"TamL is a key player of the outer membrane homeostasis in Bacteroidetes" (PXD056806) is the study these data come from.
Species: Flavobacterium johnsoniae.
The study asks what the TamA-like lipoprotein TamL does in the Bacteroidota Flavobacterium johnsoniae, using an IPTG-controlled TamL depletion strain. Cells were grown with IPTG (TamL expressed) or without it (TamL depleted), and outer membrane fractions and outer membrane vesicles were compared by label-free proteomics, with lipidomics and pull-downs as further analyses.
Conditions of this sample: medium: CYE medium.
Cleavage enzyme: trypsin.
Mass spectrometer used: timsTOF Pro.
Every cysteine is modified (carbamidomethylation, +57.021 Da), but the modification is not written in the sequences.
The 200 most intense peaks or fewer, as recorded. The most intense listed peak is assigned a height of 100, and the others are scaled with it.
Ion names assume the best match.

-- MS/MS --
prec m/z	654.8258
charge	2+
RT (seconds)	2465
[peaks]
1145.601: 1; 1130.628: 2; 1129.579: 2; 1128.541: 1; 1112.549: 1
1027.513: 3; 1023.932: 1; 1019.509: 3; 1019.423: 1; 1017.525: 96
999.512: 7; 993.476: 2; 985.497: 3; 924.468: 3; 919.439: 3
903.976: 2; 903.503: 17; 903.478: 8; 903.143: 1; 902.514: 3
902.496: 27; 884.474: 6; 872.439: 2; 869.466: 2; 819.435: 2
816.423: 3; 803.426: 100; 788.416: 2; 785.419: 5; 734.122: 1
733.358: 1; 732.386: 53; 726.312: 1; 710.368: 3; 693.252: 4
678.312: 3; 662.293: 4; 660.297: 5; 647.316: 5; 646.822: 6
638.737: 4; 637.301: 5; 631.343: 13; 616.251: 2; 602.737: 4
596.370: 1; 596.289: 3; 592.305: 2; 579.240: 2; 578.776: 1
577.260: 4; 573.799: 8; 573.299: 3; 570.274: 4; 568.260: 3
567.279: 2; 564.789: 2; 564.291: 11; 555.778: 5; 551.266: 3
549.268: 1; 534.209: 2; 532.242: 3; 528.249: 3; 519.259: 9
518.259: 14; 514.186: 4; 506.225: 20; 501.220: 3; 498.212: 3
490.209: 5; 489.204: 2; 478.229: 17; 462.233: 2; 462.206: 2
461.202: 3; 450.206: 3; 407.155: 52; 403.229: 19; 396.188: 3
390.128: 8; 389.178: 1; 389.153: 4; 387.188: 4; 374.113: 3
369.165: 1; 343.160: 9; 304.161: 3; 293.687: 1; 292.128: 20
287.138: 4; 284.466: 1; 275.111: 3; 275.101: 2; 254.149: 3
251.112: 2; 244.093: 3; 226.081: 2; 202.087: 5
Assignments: 304.161 is y2, 403.229 is y3, 518.259 is y4, 631.343 is y5, 732.386 is y6, 803.426 is y7, 902.496 is y8, 1017.525 is y9, 1145.601 is y10, 573.299 is y10^2, 292.128 is b2, 407.155 is b3, 506.225 is b4, 577.260 is b5, 678.312 is b6, 287.138 is y2-17, 501.220 is y4-17, 785.419 is y7-18, 884.474 is y8-18, 999.512 is y9-18, 1128.541 is y10-17, 564.291 is y10-18^2, 275.101 is b2-17, 389.153 is b3-18, 390.128 is b3-17, 489.204 is b4-17, 660.297 is b6-18, 478.229 is a4, 549.268 is a5, 244.093 is int. QD, 343.160 is int. QDV, 387.188 is int. DVAT, 519.259 is y4 M+1, 564.789 is y10-18^2 M+1
Sequence: YQDVATIDVER [99%]
Calculated monoisotopic mass: 1307.6357 Da; Mass error: +1.0 ppm; Matched intensity: 73%; Backbone bonds with an ion: 9 of 10